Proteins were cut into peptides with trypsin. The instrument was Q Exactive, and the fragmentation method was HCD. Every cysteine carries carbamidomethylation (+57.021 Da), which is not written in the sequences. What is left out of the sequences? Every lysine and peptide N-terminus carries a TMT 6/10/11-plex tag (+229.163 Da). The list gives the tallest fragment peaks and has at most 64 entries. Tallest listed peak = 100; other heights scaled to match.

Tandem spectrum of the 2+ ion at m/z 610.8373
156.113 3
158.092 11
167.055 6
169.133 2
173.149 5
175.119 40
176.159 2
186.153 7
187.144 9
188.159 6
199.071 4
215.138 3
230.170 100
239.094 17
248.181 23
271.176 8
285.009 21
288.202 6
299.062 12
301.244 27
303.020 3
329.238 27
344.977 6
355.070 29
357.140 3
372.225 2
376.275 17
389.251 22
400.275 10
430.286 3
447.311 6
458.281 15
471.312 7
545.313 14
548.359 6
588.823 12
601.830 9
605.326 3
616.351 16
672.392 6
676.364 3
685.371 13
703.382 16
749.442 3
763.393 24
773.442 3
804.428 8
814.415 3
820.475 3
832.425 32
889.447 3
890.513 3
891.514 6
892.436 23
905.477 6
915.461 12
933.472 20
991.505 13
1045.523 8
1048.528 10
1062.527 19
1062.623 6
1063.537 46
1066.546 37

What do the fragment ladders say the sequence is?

In neutral form, the 2+ precursor at m/z 610.8373 has a mass of 1219.660 Da.

y series, read from the C-terminus, beginning at water plus a proton (19.018):
y1 175.119: +156.101 = R
y2 288.202: +113.083 = L/I
y3 389.251: +101.049 = T
y5 605.326: +216.075 = possibly D + T, or E + S
y6 676.364: +71.038 = A
y7 763.393: +87.029 = S
y8 892.436: +129.043 = E
Mass difference, last y ion to MH+: 328.23 = V with the terminal +229.16

Reading from the N-terminal end, the b series starts at a proton (1.007):
b1 329.238: +328.231 = V with the terminal +229.16
b2 458.281: +129.043 = E
b3 545.313: +87.032 = S
b4 616.351: +71.038 = A
b5 703.382: +87.031 = S
b6 832.425: +129.043 = E
b7 933.472: +101.047 = T
How far from the last b ion to MH+ minus water? 269.18 = possibly L/I + R

The assignment is VESASETIR, and calculation gives its mass as 1219.661 Da. The mass differences alone cannot distinguish L from I.

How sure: very strong
Marked peaks:
175.119 → y1+
288.202 → y2+
389.251 → y3+
605.326 → y5+
676.364 → y6+
763.393 → y7+
892.436 → y8+
329.238 → b1+
458.281 → b2+
545.313 → b3+
616.351 → b4+
703.382 → b5+
832.425 → b6+
933.472 → b7+
158.092 → y1-NH3+
271.176 → y2-NH3+
372.225 → y3-NH3+
685.371 → b5-H2O+
814.415 → b6-H2O+
915.461 → b7-H2O+
301.244 → a1+
430.286 → a2+
804.428 → a6+
905.477 → a7+
601.830 → precursor-H2O++
187.144 → int TI-CO
215.138 → int TI
230.170 → tag ion